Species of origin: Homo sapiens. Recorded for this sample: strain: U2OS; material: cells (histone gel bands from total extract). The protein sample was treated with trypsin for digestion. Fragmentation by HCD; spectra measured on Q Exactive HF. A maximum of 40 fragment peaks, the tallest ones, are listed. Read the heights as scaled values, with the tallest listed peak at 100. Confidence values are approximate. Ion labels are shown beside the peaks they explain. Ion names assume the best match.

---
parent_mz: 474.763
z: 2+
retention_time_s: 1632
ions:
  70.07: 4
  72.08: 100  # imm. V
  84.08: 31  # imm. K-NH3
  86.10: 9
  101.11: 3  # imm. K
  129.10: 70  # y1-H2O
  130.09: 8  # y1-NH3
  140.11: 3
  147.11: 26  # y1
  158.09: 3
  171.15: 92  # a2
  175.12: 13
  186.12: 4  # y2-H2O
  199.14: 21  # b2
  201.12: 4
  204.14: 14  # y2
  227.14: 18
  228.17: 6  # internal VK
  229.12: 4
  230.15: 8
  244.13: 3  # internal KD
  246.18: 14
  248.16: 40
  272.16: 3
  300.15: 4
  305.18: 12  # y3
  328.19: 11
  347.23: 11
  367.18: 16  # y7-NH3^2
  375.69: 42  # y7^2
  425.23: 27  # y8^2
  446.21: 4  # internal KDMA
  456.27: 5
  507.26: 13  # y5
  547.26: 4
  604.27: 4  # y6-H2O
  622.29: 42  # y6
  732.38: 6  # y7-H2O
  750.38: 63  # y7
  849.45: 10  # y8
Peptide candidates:
1. VVKDMATGK - 99%
Modified residues: none
Calculated mass: 947.5110 Da
Share of listed intensity explained: 80%
Cleavages seen: 7 of 8
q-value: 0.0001
Residues whose order the peaks leave open: M5-A6